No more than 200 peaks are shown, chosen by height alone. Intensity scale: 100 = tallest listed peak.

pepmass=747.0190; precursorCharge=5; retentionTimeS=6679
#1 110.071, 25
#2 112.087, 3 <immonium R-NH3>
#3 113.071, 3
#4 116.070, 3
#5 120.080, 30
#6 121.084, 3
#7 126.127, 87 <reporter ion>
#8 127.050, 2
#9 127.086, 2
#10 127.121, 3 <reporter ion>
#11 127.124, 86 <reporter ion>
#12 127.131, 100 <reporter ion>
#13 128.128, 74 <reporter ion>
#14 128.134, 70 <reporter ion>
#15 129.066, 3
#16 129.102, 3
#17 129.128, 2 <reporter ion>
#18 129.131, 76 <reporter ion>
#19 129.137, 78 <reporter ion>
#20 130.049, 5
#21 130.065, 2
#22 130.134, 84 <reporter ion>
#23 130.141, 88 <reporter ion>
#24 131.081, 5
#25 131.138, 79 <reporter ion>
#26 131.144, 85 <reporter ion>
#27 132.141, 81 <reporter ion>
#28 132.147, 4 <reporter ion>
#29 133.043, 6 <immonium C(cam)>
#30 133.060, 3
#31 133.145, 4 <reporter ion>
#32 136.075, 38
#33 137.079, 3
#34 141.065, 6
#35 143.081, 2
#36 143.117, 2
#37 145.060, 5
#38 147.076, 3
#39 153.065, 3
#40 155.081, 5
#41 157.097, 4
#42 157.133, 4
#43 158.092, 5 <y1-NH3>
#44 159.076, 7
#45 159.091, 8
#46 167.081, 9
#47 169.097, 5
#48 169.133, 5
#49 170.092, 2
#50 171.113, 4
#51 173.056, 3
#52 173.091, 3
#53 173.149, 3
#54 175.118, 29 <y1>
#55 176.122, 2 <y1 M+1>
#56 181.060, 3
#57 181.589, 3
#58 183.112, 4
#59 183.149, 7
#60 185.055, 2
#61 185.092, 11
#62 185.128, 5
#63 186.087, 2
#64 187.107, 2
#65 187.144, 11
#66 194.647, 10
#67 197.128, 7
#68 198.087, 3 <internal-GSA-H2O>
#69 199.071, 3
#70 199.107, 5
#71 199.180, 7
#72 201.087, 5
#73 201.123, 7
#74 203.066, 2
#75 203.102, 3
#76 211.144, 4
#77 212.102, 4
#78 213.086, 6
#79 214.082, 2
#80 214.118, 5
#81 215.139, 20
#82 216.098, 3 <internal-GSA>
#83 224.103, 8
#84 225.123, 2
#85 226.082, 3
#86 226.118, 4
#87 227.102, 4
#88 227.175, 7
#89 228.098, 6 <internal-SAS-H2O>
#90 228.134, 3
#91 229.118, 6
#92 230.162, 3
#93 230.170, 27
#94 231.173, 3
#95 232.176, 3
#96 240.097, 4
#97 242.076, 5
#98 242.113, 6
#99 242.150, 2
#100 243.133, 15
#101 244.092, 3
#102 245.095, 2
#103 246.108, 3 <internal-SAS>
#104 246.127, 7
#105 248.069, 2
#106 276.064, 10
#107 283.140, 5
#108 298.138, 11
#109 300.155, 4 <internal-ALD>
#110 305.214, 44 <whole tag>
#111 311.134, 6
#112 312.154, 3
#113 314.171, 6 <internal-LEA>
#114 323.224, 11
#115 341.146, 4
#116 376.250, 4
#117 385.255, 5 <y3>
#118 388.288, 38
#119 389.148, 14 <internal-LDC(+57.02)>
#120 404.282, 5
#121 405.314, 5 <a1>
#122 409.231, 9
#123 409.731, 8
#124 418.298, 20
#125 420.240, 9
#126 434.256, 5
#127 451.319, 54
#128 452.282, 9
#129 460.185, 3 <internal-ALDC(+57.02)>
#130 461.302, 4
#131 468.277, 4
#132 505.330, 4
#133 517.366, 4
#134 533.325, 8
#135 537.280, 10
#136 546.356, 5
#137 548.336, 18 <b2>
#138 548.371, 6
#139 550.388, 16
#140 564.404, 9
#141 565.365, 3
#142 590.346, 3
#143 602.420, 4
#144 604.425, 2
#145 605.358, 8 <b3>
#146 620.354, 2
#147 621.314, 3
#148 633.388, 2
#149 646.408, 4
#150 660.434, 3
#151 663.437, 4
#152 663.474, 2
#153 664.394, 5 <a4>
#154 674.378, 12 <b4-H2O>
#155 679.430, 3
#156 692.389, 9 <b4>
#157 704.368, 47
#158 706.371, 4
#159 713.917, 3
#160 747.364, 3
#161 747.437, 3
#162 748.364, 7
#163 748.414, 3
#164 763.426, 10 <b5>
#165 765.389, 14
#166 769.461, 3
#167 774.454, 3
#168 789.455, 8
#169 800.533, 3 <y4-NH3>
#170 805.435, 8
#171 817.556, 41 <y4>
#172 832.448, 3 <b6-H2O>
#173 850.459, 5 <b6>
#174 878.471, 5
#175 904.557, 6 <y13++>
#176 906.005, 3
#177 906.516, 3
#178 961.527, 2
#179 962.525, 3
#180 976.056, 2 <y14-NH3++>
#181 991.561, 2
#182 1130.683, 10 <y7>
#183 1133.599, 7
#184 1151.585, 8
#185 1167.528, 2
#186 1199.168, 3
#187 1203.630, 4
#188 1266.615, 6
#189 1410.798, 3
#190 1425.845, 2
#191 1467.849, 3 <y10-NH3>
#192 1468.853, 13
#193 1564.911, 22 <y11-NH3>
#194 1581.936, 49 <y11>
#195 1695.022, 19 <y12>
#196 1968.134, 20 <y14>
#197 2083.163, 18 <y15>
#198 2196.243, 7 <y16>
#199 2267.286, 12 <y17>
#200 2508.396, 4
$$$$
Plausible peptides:
#1 (+304.21)-KDGSASGTTLLEALDC(+57.02)ILPPTRPTDK(+304.21)PLR	99%
Mods: a TMTpro tag on the N-terminus, carbamidomethylation on C16 and a TMTpro tag on K26; Chemical formula: C150[13C]14H278N40[15N]4O51S; Monoisotopic mass: 3730.0584 Da; Bond coverage: 16 of 28; Organism: Mus musculus; Neutral mass: 3730.059 Da

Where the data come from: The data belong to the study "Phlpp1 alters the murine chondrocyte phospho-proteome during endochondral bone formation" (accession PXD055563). The sample originates from Mus musculus. Sample details: material: chondrocytes; extract: total protein (unenriched); fraction: 02. Proteolysis: trypsin. The data come from Orbitrap Fusion Lumos.